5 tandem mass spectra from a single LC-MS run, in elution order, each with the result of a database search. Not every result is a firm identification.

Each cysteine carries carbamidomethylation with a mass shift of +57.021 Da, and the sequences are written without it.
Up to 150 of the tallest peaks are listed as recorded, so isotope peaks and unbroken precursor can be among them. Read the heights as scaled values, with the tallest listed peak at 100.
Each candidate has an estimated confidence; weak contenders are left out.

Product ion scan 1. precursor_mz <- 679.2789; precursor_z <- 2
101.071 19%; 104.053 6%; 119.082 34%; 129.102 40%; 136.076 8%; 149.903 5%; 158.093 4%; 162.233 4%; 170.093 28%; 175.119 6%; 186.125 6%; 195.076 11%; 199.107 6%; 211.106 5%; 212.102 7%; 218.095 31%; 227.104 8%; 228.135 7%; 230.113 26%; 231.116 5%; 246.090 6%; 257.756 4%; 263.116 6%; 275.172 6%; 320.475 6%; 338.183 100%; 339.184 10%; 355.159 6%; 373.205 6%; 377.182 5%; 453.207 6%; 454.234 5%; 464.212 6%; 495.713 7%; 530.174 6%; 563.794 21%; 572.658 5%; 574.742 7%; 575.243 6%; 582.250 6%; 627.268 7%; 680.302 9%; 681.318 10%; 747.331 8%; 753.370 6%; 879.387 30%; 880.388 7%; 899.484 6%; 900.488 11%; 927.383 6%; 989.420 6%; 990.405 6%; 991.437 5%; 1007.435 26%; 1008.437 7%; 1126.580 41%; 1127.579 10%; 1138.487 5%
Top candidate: no reliable match

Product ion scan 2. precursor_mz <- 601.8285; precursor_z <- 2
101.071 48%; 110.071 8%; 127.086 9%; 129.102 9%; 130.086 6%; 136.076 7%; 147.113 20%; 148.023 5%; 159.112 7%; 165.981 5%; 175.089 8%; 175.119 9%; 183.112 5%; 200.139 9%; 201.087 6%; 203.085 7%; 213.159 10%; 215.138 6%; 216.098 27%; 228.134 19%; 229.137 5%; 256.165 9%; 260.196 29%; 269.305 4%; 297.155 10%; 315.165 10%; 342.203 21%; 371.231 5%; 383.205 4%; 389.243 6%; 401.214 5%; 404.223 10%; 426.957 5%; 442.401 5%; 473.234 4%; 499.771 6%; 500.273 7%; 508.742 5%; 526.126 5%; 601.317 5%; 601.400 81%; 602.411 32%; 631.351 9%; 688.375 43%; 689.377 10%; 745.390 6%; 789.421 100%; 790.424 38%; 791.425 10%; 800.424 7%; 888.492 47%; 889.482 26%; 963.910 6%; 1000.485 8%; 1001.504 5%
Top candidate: VSQVTGNLTAGR - 98%
Matched peaks:
  789.42 y8
  101.07 Imm-Q
  888.49 y9
  688.38 y7
  790.42 y8 13C
  216.10 int(SQ)
  228.13 int(QV)
  404.22 y4
  689.38 y7 13C
  315.17 b3
  791.43 y8 13C2
  297.16 b3-H2O
  175.12 y1
  631.35 y6
  200.14 int(QV-CO)
  159.11 a2
  500.27 y10-H2O++ 13C
  499.77 y10-H2O++
  215.14 int(LT)
  229.14 int(QV) 13C

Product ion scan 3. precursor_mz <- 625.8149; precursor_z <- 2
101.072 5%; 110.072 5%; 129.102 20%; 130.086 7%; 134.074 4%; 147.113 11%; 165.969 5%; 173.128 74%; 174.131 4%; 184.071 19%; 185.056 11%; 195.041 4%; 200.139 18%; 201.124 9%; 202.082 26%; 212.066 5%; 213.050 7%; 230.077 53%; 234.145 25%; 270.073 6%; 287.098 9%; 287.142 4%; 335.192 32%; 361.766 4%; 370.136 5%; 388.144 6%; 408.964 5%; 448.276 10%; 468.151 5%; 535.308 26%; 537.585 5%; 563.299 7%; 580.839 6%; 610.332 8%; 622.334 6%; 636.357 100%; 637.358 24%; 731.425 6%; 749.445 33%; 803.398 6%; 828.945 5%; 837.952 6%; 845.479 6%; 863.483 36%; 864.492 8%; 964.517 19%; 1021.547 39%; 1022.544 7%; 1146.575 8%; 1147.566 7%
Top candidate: not identified

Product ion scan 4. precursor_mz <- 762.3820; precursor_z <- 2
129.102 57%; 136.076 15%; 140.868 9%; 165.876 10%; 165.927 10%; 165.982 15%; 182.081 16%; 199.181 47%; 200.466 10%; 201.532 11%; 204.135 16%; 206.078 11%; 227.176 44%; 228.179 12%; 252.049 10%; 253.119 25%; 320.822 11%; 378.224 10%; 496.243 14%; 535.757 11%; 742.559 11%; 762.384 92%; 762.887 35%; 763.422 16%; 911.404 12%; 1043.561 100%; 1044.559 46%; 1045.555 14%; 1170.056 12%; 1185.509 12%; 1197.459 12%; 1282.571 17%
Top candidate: KLELESAEQYEGK - 90%
Matched peaks:
  762.38 precursor++
  129.10 y1-H2O
  762.89 precursor++ 13C
  1282.57 y11
  204.14 y2
  136.08 Imm-Y
  496.24 y4
  911.40 y8

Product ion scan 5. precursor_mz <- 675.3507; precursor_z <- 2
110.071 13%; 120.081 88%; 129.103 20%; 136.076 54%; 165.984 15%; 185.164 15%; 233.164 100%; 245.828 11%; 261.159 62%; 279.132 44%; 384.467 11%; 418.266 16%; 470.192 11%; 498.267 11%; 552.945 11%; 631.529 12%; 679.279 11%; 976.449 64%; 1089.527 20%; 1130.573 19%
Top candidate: LFIEENGELTGK - 85%; or anything else - 15%
Matched peaks:
  233.16 a2
  120.08 Imm-F
  976.45 y9
  261.16 b2
  129.10 y1-H2O
  1089.53 y10
  418.27 y4

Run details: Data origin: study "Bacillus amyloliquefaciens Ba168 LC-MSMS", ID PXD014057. The sample was taken from Bacillus amyloliquefaciens. Shotgun proteomic profiling of the secreted proteins of the biocontrol strain Bacillus amyloliquefaciens Ba168 to identify antimicrobial proteins active against apple blue mold (Penicillium expansum). A single culture supernatant protein sample was analysed; no comparative groups. Sample details: strain: Ba168 (CGMCC 6462); material: culture supernatant proteins; medium: inorganic nitrogen medium (glucose, ammonium sulfate); time: 72 h; extract: ammonium sulfate precipitate, tryptic digest. Protein cleavage by trypsin. Analysis was carried out on Q Exactive.